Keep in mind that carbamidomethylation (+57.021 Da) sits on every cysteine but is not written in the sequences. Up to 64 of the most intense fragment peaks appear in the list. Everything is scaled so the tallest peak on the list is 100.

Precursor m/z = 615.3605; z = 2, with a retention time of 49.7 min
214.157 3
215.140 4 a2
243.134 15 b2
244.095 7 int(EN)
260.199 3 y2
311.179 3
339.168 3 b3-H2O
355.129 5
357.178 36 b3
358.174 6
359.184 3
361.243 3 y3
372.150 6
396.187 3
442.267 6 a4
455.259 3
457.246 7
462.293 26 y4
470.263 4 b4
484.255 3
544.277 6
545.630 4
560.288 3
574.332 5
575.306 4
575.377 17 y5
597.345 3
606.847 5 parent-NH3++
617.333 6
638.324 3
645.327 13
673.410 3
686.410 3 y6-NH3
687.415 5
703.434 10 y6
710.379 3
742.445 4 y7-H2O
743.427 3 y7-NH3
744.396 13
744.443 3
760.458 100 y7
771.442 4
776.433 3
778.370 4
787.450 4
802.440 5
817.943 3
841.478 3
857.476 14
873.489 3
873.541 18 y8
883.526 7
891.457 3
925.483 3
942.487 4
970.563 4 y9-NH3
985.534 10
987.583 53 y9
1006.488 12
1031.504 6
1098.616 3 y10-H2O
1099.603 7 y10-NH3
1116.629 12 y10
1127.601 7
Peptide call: IENIGQLTTLK (confidence 0.99)
PTMs: none
Elemental formula: C54H96N14O18
Share of listed intensity explained: 62%
Cleavages seen: 9 of 10
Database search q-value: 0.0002
Measured neutral mass: 1228.706 Da

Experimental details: The origin of the sample is Adineta vaga. Experimental condition: material: whole animal soluble protein extract. Peptides were produced with trypsin as the protease. Data were collected on timsTOF Pro.